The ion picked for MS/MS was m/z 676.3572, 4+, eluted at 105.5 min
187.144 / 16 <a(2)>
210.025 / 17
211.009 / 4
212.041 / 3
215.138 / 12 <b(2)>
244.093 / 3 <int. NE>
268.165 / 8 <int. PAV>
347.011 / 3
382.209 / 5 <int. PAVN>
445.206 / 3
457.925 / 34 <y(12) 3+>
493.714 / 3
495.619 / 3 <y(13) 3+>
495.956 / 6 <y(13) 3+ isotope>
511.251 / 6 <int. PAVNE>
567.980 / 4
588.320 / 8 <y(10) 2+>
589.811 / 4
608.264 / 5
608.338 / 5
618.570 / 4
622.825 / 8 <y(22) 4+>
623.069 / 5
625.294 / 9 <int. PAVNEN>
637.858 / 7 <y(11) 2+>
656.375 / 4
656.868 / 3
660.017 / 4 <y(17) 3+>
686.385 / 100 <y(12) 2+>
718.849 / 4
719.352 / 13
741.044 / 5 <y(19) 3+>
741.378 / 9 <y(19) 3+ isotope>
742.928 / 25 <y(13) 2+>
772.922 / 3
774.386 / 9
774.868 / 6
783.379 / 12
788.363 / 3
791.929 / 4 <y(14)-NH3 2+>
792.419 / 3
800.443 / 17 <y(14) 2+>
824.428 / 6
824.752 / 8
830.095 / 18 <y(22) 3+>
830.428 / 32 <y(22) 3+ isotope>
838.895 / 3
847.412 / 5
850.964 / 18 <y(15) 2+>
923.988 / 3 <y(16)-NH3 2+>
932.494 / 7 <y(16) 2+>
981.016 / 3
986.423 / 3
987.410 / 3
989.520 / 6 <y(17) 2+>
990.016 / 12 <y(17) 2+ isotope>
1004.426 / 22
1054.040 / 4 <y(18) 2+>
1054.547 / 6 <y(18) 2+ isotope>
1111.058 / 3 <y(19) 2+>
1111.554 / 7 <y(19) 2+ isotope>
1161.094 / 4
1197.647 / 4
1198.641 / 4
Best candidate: LTPAVNENYTDIPVSNMRATIARR, very likely
Mods: none; Elemental formula: C115H192N36O37S; Calculated monoisotopic mass: 2701.3970 Da; Precursor error: +1.0 ppm; Matched intensity: 69%; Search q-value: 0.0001; Order not fixed by the main ion series: L1-T2, P3-V5, S15-R24

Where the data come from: Organisms in this study: Leishmania tarentolae and Trypanosoma cruzi cruzi. Proteins were cut into peptides with trypsin. The instrument was Q Exactive.